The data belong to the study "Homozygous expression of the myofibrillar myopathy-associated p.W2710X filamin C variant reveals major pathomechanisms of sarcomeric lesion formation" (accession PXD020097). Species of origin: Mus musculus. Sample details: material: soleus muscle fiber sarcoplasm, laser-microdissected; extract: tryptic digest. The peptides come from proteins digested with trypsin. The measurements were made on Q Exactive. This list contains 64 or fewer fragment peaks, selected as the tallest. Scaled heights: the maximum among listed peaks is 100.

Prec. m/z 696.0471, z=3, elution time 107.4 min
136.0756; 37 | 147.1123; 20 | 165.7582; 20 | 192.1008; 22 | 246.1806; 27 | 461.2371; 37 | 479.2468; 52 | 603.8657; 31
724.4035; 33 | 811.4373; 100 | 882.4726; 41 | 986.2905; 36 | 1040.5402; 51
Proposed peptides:
- YTLTIQNVLSAASMTFVVK, probability 90%
Mods: none | Formula: C95H156N22O28S | Calculated monoisotopic mass: 2085.1180 Da | Share of listed intensity explained: 79% | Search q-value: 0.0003 | From protein: Titin (Ttn, A2ASS6) | Residues: 28044-28062 | Organism: Mus musculus | Precursor neutral mass: 2085.119 Da
Peak annotations:
ion	m/z
y(1)	147.11
y(2)	246.18
y(6)	724.40
y(7)	811.44
y(8)	882.47
y(10)	1040.54
b(4)	479.25
b(4)-H2O	461.24
imm Y	136.08